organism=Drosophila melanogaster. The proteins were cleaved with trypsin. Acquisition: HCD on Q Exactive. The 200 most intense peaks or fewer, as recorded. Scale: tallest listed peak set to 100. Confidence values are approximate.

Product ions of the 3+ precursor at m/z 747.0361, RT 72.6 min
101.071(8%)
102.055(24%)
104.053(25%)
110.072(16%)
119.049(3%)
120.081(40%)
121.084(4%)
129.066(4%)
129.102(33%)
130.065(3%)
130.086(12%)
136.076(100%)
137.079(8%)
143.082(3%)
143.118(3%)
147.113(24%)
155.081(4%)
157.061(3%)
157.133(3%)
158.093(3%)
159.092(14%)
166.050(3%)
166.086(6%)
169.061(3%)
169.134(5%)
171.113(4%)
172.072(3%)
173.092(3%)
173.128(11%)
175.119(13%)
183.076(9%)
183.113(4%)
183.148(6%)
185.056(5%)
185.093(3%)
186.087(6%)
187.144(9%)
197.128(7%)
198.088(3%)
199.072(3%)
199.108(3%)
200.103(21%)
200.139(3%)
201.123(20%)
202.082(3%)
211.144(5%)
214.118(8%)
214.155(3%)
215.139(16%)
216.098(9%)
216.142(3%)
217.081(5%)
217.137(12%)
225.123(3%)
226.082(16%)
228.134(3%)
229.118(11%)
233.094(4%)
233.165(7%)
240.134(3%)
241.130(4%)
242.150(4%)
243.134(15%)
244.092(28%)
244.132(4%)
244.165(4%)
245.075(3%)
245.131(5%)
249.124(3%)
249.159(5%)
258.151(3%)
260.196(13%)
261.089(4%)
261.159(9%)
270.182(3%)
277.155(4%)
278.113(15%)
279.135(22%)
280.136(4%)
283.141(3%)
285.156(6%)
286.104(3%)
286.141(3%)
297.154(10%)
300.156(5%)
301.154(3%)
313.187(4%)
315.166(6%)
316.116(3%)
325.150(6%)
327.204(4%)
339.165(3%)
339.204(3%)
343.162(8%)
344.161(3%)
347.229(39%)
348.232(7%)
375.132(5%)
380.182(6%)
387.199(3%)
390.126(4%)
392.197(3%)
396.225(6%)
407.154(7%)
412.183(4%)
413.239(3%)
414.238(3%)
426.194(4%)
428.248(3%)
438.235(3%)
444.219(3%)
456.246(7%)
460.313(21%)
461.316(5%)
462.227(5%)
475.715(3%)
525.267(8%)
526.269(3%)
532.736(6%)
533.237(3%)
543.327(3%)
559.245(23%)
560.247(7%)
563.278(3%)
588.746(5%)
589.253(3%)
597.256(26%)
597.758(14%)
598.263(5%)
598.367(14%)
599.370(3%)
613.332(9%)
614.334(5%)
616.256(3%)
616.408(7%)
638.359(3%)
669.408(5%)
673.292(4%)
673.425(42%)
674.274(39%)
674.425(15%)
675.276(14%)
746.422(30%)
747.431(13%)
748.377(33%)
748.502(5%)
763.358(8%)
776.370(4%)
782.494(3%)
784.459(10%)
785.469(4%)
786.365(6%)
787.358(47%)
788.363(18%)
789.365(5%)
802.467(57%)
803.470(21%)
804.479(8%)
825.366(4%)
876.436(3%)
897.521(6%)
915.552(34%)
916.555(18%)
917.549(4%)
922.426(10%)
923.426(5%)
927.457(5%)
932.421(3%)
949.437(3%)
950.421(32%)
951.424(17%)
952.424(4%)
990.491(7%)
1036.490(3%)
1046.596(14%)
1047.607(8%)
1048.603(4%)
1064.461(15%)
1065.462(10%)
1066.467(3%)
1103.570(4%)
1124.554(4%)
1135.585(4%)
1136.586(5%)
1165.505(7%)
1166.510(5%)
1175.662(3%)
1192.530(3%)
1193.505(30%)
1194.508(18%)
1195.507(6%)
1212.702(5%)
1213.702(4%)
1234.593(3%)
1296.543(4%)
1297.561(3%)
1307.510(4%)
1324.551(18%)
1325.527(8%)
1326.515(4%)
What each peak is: 147.113 y1, 260.196 y2, 347.229 y3, 460.313 y4, 616.408 y6, 673.425 y7, 802.467 y8, 915.552 y9, 1046.596 y10, 387.199 b3, 444.219 b4, 559.245 b5, 674.274 b6, 787.358 b7, 950.421 b8, 475.715 b8(2+), 1064.461 b9, 532.736 b9(2+), 1193.505 b10, 597.256 b10(2+), 1324.551 b11, 129.102 y1-18, 130.086 y1-17, 784.459 y8-18, 241.130 b2-17, 588.746 b10-17(2+), 1307.510 b11-17, 922.426 a8, 1165.505 a10, 1296.543 a11, 173.128 int IS-28, 183.113 int IS-18, 201.123 int IS, 214.118 int GGV, 215.139 int IE-28, 216.098 int NE-28, 217.137 int MI-28, 225.123 int IE-18, 226.082 int NE-18, 229.118 int DL, 233.094 int EM-28, 243.134 int IE, 244.092 int NE, 245.131 int MI, 249.159 int LY-28, 261.089 int EM, 270.182 int GVI, 277.155 int LY, 278.113 int YN, 300.156 int IEG, 327.204 int GGVI, 343.162 int EGGV, 375.132 int NEM, 407.154 int YNE, 102.055 imm E, 104.053 imm M, 136.076 imm Y, 137.079 imm Y+i, 216.142 int IE-28+i, 348.232 y3+i, 461.316 y4+i, 533.237 b9(2+)+i, 560.247 b5+i, 589.253 b10-17(2+)+i, 597.758 b10(2+)+i, 598.263 b10(2+)+2i, 674.425 y7+i, 675.276 b6+i, 785.469 y8-18+i, 788.363 b7+i, 789.365 b7+2i, 803.470 y8+i, 804.479 y8+2i, 916.555 y9+i, 923.426 a8+i, 951.424 b8+i, 952.424 b8+2i, 1047.607 y10+i, 1048.603 y10+2i, 1065.462 b9+i, 1066.467 b9+2i, 1166.510 a10+i, 1194.508 b10+i, 1195.507 b10+2i
Proposed sequence: TREGN[+0.9840]DLYNEMIEGGVISLK
Chance of being right: 95%
Close rivals: n/a
Chemical formula: C95H155N25O35S; Precursor error: +1.2 ppm; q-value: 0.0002; Observed mass: 2238.086 Da; Order not fixed by the main ion series: T1-E3, G15-V16